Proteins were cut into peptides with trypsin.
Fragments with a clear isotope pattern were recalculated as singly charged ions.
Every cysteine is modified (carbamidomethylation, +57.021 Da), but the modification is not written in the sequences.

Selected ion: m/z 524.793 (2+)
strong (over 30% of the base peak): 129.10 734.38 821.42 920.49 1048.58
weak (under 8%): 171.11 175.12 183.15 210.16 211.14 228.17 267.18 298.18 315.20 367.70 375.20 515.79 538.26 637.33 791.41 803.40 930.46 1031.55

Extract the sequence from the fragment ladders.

Given a precursor m/z of 524.793 and a charge of 2+, the neutral mass equals 1047.571 Da.

y fragments, read from the C-terminus, starting with one water and one proton (19.018):
y1 175.12: +156.10 = R
y3 375.20: +200.08 = a gap consistent with A + E
y4 538.26: +163.06 = Y
y5 637.33: +99.07 = V
y6 734.38: +97.05 = P
y7 821.42: +87.04 = S
y8 920.49: +99.07 = V
Delta mass, final y ion to intact peptide (MH+): 128.09 = K

b ions in order from the N-terminus, measured from a proton (1.007):
b2 228.17: +227.16 = a gap consistent with K + V
b3 315.20: +87.03 = S

Result: KVSPVY(200.08 Da)R, incomplete where a mass is shown.

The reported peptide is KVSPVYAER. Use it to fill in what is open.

200.08 = AE (calculated 200.080)
Whole peptide: calculated 1047.571 Da, measured 1047.571.

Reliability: 0.99
Ion assignments: 175.12 y1; 375.20 y3; 538.26 y4; 637.33 y5; 734.38 y6; 367.70 y6²⁺; 821.42 y7; 920.49 y8; 228.17 b2; 315.20 b3; 803.40 y7-H2O; 210.16 b2-H2O; 211.14 b2-NH3; 298.18 b3-NH3; 515.79 precursor-H2O²⁺; 1048.58 precursor